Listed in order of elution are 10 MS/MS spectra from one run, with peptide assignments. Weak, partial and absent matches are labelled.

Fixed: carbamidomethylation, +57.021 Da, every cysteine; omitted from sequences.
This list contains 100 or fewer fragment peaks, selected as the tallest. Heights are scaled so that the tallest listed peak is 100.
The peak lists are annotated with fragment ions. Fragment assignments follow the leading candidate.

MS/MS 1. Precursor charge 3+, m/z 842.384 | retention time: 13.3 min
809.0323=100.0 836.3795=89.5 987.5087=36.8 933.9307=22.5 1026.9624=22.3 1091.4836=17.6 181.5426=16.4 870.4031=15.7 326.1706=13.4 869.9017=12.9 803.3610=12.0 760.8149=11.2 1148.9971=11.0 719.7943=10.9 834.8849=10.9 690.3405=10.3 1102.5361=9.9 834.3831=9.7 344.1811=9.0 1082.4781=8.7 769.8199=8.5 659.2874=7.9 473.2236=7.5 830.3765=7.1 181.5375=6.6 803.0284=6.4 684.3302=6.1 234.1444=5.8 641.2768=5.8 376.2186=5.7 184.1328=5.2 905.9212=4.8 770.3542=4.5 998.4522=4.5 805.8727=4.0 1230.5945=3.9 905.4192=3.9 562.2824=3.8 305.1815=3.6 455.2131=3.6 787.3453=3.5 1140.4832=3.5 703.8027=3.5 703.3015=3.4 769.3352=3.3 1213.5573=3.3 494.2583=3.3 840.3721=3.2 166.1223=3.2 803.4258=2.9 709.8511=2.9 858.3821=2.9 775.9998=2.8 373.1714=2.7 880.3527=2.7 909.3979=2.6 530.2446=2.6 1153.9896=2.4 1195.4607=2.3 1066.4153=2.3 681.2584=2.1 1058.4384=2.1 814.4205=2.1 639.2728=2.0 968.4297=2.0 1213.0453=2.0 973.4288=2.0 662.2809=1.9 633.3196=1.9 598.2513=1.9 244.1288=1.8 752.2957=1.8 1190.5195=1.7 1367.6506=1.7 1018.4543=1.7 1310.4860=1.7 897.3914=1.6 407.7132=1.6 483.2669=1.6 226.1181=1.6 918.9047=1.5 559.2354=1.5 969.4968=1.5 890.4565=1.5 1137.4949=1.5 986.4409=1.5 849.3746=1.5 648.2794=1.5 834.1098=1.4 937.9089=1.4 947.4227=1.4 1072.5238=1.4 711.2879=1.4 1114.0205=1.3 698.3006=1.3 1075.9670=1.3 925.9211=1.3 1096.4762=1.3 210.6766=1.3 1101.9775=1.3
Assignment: unknown

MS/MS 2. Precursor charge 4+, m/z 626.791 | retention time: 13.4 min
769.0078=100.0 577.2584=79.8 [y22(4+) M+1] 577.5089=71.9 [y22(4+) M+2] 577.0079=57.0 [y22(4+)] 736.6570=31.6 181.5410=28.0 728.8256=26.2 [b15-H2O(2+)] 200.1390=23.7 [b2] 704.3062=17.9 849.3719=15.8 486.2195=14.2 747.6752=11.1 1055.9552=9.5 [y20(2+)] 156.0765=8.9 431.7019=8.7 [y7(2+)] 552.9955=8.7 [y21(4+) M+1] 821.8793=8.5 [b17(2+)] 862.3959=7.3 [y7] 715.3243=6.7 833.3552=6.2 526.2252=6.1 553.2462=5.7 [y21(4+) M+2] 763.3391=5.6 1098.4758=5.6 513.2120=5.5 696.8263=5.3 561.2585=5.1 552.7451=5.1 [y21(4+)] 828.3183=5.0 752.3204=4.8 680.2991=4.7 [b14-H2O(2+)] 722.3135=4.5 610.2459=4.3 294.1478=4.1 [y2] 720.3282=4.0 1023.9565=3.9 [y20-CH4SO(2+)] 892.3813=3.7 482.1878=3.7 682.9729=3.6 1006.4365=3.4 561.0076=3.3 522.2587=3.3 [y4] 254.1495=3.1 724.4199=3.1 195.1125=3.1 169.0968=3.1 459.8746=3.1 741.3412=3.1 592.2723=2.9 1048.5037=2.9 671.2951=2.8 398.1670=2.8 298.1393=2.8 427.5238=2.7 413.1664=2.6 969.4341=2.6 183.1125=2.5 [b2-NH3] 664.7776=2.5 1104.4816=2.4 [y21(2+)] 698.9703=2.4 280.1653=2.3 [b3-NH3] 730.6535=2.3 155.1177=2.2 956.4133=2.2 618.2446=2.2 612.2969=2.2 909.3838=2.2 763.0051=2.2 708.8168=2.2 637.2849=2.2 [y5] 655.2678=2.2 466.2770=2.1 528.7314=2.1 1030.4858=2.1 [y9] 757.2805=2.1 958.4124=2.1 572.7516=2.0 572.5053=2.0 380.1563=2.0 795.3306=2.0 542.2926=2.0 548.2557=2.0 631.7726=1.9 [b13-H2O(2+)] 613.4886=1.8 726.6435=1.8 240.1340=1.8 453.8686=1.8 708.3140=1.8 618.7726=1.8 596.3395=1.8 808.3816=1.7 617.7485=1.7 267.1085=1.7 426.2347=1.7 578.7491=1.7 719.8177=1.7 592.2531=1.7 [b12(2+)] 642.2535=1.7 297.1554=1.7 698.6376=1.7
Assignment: AKPPPGGGEQEPPPPPAPQDVEM[Oxidation]K and a calcium ion in place of two protons (+37.947 Da), position not fixed by the fragments
Match probability: 0.40

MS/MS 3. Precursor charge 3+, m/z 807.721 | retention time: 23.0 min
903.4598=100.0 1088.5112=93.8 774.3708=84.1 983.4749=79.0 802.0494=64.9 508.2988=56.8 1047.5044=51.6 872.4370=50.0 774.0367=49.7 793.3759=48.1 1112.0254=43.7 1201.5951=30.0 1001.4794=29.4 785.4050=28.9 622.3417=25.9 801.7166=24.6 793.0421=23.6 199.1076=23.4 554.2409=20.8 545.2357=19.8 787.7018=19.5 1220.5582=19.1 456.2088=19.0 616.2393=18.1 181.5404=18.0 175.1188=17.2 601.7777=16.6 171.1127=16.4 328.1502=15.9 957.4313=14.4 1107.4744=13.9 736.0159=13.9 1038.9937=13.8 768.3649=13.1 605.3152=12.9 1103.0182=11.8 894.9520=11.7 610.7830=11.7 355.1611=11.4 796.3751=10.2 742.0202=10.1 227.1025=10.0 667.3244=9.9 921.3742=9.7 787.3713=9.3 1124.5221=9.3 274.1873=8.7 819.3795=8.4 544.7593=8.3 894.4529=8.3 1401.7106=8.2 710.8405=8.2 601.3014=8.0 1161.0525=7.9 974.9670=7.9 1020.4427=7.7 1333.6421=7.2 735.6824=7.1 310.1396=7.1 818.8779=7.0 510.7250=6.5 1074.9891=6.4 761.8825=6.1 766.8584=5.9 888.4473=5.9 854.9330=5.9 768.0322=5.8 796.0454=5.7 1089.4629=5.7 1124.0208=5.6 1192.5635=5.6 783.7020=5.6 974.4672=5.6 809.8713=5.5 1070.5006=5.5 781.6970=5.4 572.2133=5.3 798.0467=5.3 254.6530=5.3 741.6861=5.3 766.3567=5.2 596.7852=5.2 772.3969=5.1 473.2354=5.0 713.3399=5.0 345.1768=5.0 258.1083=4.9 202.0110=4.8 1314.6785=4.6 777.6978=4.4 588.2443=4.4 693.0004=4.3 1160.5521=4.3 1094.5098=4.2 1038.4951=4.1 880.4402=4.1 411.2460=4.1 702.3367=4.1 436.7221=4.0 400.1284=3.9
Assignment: not identified

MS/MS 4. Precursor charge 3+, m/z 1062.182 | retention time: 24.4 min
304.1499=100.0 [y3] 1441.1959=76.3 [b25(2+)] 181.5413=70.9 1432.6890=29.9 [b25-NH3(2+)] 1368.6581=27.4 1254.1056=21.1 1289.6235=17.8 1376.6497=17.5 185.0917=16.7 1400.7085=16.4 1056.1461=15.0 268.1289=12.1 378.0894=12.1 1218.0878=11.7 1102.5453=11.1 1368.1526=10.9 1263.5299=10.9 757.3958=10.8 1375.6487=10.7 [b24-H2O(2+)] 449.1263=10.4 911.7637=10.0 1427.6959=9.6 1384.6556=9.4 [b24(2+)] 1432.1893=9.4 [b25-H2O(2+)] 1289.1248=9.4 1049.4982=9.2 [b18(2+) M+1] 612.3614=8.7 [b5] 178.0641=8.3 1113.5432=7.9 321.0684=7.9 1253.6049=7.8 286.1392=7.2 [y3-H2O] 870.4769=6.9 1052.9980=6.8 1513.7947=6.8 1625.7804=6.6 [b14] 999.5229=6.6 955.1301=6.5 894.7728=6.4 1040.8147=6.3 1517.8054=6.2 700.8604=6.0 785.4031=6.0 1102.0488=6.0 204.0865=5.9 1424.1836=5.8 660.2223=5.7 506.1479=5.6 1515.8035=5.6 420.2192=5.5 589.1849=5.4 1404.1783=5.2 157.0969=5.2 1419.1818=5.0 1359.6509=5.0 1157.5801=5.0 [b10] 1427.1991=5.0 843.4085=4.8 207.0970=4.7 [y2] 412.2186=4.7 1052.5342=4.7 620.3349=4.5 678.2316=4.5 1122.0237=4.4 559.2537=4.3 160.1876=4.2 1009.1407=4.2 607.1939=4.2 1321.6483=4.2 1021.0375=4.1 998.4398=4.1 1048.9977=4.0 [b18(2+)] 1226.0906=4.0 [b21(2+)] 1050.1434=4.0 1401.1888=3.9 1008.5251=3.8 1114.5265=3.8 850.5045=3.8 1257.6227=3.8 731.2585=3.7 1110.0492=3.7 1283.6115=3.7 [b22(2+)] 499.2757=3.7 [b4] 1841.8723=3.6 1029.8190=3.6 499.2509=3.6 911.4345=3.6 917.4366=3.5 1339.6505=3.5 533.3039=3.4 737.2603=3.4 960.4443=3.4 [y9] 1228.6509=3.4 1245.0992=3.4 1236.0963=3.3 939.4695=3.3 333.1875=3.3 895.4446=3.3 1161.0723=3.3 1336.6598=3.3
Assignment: RGWVLGPNNYYSFASQQQKPEDTTIPST
Match probability: 0.90
Formula: C142H210N38O46; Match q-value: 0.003

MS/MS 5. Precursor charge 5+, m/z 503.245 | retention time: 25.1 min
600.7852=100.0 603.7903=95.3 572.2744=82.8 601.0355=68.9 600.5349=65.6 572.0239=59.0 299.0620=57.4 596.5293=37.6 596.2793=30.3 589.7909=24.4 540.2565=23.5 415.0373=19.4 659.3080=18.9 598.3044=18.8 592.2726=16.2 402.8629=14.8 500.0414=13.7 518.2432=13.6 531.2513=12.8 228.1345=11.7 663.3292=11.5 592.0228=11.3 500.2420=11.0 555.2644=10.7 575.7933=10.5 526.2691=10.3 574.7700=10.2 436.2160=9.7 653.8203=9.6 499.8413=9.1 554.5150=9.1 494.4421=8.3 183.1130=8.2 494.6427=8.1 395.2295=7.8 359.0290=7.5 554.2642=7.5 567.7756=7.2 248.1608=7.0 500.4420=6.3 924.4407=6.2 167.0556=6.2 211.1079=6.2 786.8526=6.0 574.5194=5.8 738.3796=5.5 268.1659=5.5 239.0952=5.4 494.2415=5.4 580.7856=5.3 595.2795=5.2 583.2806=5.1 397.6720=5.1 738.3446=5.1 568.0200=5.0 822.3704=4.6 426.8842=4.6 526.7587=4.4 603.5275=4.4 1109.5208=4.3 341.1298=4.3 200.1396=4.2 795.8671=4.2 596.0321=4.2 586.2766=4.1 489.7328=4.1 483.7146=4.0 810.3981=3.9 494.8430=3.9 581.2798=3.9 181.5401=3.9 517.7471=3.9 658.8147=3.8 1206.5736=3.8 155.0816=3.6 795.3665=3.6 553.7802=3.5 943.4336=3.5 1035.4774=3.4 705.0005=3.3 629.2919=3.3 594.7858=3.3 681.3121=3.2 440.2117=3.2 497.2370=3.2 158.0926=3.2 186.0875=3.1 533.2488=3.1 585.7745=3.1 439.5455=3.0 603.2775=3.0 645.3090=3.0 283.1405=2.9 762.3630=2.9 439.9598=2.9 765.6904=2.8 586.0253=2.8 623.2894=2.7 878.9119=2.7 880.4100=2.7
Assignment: unknown

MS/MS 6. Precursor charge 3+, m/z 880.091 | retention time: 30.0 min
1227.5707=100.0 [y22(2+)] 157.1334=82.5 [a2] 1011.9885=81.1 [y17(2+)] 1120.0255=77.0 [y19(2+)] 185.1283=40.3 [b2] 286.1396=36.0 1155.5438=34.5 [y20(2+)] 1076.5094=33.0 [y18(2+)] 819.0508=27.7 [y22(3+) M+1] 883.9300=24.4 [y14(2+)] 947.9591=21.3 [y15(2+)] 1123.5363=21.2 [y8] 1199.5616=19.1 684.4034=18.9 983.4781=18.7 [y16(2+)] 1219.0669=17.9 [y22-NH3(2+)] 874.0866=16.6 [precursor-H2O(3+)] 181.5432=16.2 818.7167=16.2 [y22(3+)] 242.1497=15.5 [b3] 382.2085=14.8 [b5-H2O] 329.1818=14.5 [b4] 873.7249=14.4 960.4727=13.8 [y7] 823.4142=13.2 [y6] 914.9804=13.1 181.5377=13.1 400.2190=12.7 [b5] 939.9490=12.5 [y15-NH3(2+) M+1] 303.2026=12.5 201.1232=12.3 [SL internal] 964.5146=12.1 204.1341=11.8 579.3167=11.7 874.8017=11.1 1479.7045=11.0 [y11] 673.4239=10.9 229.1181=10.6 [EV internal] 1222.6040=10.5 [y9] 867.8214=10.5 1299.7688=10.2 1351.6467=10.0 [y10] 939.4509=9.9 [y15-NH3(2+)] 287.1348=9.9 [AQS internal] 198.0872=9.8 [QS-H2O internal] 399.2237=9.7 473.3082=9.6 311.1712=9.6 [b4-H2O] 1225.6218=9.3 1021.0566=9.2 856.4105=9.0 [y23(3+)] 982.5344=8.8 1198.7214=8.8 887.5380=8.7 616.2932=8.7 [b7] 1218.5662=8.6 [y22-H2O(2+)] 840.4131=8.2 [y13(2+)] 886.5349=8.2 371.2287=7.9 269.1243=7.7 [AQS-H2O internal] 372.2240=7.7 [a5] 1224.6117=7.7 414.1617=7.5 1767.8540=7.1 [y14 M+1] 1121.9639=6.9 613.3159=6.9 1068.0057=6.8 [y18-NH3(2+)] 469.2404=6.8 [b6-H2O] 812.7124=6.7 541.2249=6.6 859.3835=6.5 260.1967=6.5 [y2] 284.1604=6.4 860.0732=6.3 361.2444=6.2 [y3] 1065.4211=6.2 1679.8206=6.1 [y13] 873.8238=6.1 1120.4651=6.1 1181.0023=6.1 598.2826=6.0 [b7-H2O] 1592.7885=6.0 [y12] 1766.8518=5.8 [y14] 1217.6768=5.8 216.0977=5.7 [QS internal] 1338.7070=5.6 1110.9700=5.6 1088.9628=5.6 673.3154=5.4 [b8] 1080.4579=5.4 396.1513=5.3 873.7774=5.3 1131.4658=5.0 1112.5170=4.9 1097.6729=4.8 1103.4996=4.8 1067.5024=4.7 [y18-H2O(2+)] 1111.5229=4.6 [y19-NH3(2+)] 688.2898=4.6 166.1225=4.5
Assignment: AIGSASEGAQSSLQEVYHK[Succinyl]SM[Oxidation]TLK
Match probability: 0.90
Formula: C111H180N30O42S; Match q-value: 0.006

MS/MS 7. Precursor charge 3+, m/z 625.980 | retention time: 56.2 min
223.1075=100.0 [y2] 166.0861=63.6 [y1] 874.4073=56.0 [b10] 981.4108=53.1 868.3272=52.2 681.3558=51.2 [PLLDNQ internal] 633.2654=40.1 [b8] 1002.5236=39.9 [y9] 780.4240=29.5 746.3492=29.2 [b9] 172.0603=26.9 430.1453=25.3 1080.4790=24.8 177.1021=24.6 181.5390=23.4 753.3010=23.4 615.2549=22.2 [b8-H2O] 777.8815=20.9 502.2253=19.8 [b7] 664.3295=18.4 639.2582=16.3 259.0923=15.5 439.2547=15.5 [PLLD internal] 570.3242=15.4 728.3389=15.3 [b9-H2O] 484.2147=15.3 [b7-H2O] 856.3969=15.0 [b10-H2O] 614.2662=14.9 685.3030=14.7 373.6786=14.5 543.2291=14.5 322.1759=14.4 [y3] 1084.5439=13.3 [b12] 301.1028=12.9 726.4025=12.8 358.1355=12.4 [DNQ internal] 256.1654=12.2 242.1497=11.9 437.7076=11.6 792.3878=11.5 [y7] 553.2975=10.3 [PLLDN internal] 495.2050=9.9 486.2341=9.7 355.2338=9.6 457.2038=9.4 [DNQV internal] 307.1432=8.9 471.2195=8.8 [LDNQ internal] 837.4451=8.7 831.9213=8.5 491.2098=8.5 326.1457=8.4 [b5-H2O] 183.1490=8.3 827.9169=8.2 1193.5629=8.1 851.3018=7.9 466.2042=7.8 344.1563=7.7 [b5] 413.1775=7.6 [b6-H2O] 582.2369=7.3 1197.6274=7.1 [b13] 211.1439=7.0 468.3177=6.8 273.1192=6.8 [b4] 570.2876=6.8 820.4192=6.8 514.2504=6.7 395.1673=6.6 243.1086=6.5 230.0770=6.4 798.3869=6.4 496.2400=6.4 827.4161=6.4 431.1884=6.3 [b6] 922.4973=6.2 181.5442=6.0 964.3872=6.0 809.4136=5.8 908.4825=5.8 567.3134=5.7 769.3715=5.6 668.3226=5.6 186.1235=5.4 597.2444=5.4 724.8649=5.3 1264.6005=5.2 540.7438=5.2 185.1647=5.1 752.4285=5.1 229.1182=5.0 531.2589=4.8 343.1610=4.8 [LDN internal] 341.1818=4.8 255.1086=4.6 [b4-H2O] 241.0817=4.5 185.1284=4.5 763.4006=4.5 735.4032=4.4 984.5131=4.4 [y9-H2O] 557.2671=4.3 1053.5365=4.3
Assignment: AGGSASAMLQPLLDNQVGF
Match probability: 0.99
Formula: C81H130N22O27S; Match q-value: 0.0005

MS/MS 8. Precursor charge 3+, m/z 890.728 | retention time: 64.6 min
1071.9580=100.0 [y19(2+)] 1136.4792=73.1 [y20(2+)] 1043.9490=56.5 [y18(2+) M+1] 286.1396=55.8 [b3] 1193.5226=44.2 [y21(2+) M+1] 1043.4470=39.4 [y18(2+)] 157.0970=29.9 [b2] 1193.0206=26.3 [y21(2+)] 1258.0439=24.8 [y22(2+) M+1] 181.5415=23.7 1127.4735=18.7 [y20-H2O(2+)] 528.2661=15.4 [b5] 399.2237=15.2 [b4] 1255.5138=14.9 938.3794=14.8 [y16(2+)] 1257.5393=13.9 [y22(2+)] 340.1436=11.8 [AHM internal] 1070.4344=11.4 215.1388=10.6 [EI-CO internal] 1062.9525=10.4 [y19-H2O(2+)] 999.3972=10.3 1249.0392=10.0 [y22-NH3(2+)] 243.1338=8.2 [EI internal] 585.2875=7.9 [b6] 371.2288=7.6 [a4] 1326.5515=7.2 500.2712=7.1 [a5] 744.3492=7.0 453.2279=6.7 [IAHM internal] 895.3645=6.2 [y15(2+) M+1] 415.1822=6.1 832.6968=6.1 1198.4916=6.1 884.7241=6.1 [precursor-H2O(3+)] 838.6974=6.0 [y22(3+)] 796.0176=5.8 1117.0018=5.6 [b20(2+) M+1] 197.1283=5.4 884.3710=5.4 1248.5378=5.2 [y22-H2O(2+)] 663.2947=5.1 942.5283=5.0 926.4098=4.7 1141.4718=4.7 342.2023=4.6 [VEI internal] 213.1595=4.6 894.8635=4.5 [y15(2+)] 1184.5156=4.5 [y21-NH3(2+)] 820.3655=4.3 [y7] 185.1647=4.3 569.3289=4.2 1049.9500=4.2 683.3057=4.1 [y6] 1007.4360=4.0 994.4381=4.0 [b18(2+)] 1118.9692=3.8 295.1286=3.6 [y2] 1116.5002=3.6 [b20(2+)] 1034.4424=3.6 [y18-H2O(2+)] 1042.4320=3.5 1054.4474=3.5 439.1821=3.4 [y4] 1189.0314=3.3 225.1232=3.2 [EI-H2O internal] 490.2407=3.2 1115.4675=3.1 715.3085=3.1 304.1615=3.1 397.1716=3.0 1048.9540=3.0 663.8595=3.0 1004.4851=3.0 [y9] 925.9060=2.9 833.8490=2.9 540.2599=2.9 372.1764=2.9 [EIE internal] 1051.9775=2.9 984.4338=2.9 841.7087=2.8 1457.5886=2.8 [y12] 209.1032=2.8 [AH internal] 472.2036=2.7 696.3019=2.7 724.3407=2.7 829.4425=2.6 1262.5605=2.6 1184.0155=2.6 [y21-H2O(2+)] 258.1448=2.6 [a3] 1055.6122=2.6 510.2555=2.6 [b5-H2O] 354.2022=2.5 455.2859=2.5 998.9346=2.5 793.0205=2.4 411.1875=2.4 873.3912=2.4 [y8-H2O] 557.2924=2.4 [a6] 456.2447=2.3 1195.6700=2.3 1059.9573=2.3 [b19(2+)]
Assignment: GVEIEGPLSTETNWDIAHMISGFE, carrying a calcium ion in place of two protons (+37.947 Da) at an undetermined site
Match probability: 0.90

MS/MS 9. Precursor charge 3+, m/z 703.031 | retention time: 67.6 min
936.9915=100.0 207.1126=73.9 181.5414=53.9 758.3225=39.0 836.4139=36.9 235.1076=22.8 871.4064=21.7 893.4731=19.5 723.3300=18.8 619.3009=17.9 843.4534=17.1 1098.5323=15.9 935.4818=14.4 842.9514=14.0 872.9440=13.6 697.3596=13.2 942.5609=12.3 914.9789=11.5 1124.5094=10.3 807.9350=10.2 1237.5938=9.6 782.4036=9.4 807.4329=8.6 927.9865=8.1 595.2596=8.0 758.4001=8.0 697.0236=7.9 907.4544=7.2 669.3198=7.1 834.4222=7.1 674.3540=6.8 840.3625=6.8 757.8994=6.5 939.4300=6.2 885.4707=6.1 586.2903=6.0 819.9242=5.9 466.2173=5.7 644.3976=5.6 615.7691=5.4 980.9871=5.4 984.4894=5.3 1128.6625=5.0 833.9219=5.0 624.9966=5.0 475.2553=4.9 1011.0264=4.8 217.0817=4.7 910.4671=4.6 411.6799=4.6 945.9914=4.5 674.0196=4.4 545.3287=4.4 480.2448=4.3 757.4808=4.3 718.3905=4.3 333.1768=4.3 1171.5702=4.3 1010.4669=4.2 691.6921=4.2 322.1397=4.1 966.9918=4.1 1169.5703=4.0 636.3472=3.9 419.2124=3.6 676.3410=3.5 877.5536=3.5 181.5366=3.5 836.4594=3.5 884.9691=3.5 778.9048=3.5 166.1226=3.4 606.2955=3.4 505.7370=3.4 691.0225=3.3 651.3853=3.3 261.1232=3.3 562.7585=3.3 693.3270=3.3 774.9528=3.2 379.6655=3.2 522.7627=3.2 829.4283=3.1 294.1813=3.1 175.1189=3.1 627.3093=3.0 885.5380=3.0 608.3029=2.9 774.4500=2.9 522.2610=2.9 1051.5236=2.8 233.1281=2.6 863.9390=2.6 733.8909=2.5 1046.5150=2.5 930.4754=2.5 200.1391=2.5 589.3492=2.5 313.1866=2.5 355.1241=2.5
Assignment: unassigned

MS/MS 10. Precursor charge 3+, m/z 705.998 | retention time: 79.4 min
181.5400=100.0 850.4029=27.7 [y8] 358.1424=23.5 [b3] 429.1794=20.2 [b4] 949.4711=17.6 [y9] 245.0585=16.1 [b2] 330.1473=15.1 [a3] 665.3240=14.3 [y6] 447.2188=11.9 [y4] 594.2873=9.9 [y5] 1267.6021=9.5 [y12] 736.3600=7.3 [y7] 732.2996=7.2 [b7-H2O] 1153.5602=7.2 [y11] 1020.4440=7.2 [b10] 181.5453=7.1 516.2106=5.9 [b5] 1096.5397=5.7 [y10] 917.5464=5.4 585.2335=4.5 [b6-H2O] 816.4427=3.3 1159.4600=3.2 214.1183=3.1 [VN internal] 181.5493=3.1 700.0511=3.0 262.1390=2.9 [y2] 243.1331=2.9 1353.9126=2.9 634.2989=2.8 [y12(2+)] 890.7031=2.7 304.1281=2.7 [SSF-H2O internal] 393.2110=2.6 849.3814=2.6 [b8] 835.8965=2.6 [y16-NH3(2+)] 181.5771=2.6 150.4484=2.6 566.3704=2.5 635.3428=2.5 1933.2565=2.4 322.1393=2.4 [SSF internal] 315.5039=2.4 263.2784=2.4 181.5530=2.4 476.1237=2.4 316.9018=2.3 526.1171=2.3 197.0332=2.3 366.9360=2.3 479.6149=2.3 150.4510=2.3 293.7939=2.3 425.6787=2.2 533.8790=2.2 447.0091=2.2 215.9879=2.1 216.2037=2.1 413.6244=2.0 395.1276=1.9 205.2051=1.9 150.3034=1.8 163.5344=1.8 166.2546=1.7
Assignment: M[Oxidation]N[Ammonia-loss]LASSFVNGFVNAAFGQDK
Match probability: 0.75

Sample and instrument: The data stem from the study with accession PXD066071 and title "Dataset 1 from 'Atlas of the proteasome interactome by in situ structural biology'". Species of origin: Homo sapiens. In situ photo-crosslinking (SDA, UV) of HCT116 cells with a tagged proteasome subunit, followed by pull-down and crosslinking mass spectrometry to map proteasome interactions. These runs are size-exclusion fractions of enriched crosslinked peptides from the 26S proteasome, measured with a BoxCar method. Sample conditions: treatment: in situ SDA crosslinking with UV; fraction: SEC fraction 6. Digestion protease: trypsin. The mass spectrometer used for acquisition was Orbitrap Eclipse.